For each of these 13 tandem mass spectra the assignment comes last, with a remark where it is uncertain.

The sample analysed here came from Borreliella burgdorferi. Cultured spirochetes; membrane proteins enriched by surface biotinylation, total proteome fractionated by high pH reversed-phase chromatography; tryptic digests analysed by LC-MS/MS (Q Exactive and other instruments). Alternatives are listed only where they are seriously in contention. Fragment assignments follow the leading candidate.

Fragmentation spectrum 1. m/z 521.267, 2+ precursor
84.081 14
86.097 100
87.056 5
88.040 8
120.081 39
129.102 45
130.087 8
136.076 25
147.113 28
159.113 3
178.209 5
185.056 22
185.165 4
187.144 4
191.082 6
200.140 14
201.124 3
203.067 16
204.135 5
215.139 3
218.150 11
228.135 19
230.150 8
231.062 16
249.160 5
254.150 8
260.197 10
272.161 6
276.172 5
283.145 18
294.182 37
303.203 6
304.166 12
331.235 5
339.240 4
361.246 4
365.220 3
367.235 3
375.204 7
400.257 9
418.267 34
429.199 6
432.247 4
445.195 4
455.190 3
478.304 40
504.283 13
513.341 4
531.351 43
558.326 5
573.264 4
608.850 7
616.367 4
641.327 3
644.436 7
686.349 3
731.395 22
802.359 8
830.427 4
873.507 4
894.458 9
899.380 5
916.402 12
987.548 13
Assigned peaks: no assignments
Candidate: unassigned
Measured neutral mass: 1040.519 Da

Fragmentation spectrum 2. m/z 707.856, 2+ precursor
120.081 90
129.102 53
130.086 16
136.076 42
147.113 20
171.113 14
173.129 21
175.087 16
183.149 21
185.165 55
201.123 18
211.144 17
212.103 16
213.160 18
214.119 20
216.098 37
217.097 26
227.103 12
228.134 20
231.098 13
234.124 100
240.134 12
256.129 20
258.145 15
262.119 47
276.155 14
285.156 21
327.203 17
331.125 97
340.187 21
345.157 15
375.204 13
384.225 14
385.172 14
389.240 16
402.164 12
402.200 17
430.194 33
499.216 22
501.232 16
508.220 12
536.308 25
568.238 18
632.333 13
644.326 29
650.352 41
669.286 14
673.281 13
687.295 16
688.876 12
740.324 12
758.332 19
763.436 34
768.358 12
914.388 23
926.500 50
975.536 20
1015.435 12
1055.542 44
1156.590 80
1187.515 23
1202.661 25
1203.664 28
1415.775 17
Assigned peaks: 147.113 y1 +K; 276.155 y2 +E; 389.240 y3 +I; 536.308 y4 +F; 650.352 y5 +N; 763.436 y6 +I; 129.102 y1-H2O; 130.086 y1-NH3; 258.145 y2-H2O; 120.081 immonium F
Candidate: S[Phospho]LKNEINFIEK (99%)
Modified residues: phosphorylation on S1
Molecular formula: C60H100N15O22P
Measured neutral mass: 1413.697 Da
Order taken from the database: S1-E5

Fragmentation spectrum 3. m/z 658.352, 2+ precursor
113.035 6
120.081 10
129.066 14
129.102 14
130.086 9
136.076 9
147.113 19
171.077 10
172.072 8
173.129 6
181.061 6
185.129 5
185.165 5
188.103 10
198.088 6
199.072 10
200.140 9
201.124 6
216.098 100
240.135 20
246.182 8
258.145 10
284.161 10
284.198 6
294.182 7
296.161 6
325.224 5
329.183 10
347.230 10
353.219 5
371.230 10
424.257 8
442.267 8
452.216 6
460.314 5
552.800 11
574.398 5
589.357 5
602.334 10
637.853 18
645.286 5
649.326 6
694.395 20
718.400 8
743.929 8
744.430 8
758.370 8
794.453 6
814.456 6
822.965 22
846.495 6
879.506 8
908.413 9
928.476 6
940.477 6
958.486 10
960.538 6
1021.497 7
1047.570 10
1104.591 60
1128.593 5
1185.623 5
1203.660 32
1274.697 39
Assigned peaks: no assignments
Candidate: unassigned
Measured neutral mass: 1314.689 Da

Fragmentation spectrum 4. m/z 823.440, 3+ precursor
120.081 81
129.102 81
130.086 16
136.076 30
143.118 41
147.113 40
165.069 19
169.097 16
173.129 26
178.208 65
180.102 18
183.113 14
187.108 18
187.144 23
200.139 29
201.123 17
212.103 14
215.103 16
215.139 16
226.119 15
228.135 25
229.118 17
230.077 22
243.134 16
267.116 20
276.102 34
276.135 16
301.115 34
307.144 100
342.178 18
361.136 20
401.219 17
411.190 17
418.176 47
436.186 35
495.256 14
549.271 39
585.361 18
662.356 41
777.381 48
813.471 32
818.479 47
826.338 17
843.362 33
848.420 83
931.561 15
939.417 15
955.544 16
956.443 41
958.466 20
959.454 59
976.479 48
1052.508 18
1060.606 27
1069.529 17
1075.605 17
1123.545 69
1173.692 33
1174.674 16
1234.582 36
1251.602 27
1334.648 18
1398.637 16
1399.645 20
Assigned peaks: no assignments
Candidate: not identified
Measured neutral mass: 2467.298 Da

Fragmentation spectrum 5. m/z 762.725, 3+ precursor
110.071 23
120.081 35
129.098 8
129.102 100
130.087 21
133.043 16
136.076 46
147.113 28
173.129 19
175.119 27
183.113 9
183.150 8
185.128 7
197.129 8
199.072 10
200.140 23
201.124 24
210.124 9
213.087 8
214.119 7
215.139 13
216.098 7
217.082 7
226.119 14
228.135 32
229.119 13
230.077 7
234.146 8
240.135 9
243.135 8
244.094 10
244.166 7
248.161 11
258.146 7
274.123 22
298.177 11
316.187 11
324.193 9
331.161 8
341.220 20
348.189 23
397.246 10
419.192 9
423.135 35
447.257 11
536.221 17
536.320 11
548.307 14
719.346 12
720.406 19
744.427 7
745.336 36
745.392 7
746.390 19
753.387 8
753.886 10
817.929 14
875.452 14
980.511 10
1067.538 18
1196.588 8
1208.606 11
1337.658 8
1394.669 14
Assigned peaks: no assignments
Candidate: not identified
Measured neutral mass: 2285.153 Da

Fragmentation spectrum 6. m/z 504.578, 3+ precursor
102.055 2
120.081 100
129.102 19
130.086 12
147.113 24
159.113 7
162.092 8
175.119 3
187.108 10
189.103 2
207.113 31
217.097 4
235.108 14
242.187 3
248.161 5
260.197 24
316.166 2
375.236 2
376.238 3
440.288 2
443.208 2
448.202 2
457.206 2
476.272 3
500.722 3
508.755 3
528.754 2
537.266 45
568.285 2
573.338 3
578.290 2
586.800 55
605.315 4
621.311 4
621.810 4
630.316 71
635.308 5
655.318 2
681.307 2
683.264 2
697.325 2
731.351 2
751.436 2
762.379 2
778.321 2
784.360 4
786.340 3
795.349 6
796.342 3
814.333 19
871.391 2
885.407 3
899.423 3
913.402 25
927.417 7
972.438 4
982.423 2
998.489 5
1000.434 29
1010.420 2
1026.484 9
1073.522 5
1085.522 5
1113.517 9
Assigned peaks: 147.113 y1 +K; 260.197 y2 +I; 786.340 b7; 885.407 b8 +V; 972.438 b9 +S; 1085.522 b10 +L; 129.102 y1-H2O; 130.086 y1-NH3; 242.187 y2-H2O; 120.081 immonium F
Candidate: [Gln->pyro-Glu]-QSN[Deamidated]LPFDVSLS[Phospho]IK (55%); alternatively [Gln->pyro-Glu]-Q[Deamidated]SNLPFDVS[Phospho]LSIK (25%); alternatively [Gln->pyro-Glu]-Q[Deamidated]SNLPFDVSLS[Phospho]IK (10%); alternatively [Gln->pyro-Glu]-QSNLPFDVSLS[Phospho]IK selected as M+1 (5%)
Measured neutral mass: 1510.712 Da

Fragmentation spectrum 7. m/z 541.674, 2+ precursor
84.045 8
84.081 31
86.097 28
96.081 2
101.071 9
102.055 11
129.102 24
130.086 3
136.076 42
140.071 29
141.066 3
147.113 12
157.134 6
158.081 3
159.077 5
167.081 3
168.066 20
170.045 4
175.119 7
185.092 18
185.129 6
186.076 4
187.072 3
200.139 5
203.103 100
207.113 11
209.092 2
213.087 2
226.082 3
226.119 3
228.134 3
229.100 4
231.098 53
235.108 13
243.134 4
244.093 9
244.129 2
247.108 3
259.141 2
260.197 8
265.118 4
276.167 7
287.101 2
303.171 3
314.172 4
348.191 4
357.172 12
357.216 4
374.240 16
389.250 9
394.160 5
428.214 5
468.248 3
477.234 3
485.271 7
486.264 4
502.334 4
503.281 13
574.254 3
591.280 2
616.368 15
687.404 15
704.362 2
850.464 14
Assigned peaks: 147.113 y1 +K; 260.197 y2 +L; 231.098 b2 +TE; 129.102 y1-H2O; 130.086 y1-NH3; 213.087 b2-H2O; 203.103 a2; 84.045 immonium E-H2O; 84.081 immonium K-NH3; 86.097 immonium L/I; 102.055 immonium E; 136.076 immonium Y
Candidate: TET[Phospho]S[Phospho]Y[Phospho]LK selected as M+1 (55%); alternatively T[Phospho]ET[Phospho]SY[Phospho]LK selected as M+1 (30%); alternatively T[Phospho]ET[Phospho]S[Phospho]YLK selected as M+1 (10%)
Too few site-determining ions to place the modification firmly.
Measured neutral mass: 1081.333 Da (M+1 peak)

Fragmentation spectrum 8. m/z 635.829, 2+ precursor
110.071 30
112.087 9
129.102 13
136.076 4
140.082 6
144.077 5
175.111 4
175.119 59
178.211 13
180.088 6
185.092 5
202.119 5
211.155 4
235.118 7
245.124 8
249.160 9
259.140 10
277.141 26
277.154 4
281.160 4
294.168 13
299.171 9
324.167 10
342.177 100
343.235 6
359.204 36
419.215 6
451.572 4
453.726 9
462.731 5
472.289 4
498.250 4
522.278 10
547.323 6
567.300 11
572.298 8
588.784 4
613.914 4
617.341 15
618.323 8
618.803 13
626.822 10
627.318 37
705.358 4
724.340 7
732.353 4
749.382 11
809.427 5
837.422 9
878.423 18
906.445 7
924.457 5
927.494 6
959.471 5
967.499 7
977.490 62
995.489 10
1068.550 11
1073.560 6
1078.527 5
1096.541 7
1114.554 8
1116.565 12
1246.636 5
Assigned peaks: no assignments
Candidate: unidentified
Measured neutral mass: 1269.643 Da

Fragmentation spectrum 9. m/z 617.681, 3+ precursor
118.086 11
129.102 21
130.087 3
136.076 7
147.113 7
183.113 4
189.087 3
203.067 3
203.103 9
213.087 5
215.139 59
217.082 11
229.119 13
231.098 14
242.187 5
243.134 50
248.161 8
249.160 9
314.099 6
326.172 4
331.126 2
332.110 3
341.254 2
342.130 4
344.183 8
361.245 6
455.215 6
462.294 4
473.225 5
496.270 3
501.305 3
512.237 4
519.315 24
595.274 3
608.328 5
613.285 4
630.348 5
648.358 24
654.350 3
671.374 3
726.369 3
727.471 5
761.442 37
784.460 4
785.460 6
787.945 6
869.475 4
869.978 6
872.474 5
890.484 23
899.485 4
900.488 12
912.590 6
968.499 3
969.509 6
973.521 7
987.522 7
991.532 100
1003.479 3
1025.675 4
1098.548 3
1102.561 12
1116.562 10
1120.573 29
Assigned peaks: no assignments
Candidate: unidentified
Measured neutral mass: 1850.021 Da

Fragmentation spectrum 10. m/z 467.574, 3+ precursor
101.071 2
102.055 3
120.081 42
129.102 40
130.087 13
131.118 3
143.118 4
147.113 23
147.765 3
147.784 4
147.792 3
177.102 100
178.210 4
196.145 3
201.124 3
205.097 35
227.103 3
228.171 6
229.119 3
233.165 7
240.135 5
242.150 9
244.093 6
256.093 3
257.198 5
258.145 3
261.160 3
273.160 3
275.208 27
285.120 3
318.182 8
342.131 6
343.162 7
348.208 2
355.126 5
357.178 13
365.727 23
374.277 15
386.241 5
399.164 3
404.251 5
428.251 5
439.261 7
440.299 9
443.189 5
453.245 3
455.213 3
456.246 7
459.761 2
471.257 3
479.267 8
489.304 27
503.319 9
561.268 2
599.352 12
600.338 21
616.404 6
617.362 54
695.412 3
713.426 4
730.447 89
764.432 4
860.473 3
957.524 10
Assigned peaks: 147.113 y1 +K; 275.208 y2 +K; 404.251 y3 +E; 503.319 y4 +V; 616.404 y5 +L; 730.447 y6 +N; 365.727 y6^2; 129.102 y1-H2O; 130.087 y1-NH3; 257.198 y2-H2O; 386.241 y3-H2O; 713.426 y6-NH3; 343.162 int N[Deamidated]IN; 456.246 int N[Deamidated]INL; 102.055 immonium E; 120.081 immonium F
Candidate: KFS[Phospho]N[Deamidated]INLVEKK (55%); alternatively KFS[Phospho]NINLVEKK selected as M+1 (45%)
The extra dalton could be deamidation or an isotope peak.
Measured neutral mass: 1399.700 Da

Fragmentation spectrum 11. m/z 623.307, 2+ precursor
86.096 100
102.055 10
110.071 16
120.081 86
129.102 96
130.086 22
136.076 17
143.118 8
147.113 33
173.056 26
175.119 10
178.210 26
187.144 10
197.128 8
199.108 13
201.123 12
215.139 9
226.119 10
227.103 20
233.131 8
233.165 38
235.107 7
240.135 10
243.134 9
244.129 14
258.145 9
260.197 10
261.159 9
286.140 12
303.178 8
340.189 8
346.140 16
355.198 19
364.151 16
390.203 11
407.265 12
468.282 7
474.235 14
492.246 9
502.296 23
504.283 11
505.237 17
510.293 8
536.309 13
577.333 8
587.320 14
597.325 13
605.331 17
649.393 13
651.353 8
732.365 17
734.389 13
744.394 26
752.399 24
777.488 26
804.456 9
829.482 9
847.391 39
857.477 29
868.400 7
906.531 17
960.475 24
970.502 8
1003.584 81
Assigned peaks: 147.113 y1 +K; 260.197 y2 +L; 407.265 y3 +F; 649.393 y5 +EI; 258.145 b2 +KE; 129.102 y1-H2O; 130.086 y1-NH3; 240.135 b2-H2O; 390.203 int EIF; 86.096 immonium L/I; 102.055 immonium E; 120.081 immonium F
Candidate: KET[Phospho]TGEIFLK (65%); alternatively KETT[Phospho]GEIFLK (35%)
Too few site-determining ions to place the modification firmly.
Measured neutral mass: 1244.599 Da

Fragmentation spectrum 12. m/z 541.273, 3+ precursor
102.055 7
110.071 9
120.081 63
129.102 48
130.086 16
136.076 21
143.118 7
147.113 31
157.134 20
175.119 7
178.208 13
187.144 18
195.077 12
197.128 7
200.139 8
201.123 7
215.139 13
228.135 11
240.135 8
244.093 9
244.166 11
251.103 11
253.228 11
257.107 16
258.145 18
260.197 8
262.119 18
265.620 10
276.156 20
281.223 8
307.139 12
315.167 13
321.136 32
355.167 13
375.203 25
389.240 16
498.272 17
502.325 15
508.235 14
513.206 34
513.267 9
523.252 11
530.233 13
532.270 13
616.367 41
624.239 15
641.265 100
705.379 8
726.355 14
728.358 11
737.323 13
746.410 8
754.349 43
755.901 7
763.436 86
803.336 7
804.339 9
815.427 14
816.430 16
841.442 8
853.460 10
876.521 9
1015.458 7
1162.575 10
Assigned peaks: 147.113 y1 +K; 260.197 y2 +L; 187.144 y3^2 +I; 262.119 b2 +NF; 375.203 b3 +L; 129.102 y1-H2O; 130.086 y1-NH3; 120.081 immonium F
Candidate: NFLVSIS[Phospho]INT[Phospho]ILK (50%); alternatively NFLVS[Phospho]IS[Phospho]INTILK (25%); alternatively NFLVS[Phospho]ISINT[Phospho]ILK (25%)
Too few site-determining ions to place the modification firmly.
Measured neutral mass: 1620.797 Da

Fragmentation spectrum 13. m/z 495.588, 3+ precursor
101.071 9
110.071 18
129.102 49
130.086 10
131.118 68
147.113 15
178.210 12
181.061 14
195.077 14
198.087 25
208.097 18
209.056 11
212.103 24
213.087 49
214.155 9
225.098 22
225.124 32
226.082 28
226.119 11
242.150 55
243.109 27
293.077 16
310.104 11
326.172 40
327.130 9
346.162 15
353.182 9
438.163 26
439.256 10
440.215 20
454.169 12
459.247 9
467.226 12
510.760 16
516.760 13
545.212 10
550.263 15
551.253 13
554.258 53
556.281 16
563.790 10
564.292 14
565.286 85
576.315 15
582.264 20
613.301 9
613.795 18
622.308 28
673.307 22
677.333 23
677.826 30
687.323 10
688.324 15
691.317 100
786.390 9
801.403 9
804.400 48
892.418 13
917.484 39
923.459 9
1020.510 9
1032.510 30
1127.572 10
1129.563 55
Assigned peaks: no assignments
Candidate: none found
Measured neutral mass: 1483.742 Da